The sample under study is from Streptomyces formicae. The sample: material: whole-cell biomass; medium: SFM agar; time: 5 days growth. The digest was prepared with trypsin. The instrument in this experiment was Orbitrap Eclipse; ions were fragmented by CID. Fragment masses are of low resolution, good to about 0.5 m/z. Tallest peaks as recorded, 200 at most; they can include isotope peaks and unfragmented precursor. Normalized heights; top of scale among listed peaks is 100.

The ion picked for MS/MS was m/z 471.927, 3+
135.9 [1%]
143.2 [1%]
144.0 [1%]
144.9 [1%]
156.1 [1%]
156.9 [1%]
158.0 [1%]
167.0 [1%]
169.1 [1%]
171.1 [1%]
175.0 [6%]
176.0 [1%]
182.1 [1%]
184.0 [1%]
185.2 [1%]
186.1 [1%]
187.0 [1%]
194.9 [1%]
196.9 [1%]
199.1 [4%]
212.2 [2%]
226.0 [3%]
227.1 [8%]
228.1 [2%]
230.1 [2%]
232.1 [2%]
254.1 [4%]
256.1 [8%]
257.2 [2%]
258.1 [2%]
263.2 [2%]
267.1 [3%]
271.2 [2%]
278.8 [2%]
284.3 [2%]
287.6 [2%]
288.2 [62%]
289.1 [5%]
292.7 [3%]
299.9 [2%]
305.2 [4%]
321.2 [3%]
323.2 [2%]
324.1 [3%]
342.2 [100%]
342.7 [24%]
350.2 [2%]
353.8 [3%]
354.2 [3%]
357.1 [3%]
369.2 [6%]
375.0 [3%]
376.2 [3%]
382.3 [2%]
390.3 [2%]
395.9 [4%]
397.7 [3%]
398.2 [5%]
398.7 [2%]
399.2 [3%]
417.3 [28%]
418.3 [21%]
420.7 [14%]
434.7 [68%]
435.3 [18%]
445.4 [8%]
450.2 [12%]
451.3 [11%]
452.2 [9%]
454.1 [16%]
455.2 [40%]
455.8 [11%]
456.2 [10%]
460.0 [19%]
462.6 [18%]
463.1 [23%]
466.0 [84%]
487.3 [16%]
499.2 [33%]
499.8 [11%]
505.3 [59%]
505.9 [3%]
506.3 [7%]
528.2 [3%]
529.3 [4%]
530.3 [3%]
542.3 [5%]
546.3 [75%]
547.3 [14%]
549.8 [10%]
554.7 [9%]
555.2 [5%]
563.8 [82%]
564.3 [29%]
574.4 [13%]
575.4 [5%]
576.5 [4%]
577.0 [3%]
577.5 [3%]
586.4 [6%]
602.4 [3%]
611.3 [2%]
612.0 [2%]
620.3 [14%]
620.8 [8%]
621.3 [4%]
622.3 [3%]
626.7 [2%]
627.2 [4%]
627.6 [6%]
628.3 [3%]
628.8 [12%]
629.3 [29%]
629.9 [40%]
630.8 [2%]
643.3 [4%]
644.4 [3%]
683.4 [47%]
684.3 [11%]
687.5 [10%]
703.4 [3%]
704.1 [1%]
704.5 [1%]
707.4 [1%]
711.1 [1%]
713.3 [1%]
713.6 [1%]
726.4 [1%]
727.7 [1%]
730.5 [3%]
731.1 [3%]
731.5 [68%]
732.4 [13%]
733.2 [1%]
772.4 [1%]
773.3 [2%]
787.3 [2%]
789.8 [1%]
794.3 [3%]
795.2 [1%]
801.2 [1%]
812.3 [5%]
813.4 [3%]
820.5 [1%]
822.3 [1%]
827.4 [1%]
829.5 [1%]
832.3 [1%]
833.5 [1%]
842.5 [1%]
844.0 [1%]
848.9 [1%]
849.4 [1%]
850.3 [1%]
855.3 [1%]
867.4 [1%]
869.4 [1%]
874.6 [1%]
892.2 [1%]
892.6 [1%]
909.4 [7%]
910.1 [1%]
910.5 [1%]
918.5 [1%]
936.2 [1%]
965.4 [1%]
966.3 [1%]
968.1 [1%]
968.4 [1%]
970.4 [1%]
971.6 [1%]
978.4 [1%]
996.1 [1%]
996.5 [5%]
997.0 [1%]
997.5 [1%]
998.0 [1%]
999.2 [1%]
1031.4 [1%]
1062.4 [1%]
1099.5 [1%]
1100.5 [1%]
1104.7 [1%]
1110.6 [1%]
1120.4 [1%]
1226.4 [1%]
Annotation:
271.2,y2-NH3
288.2,y2
342.2,y5++
417.3,y3
434.7,b5++
455.2,y7++
466.0,precursor-H2O+++
487.3,b2-H2O
499.2,b6++ or y8++
505.3,b2
546.3,y4
547.3,y4 isotope
563.8,b7++
574.4,a3
602.4,b3
620.3,b8++
683.4,y5
684.3,y5 isotope
731.5,b4
732.4,b4 isotope
909.4,y7
996.5,y8
Proposed peptide: [+304.2071]-LSPEHEELR
Match probability: 99%
Mods: a TMTpro tag on the N-terminus
Matched intensity: 57%
Backbone bonds with an ion: 8 of 8
From protein: Isovaleryl-CoA dehydrogenase (KY5_2919, A0A291Q8X0)
Residues: 5-13
Observed mass: 1412.759 Da
Order not shown by the fragments: none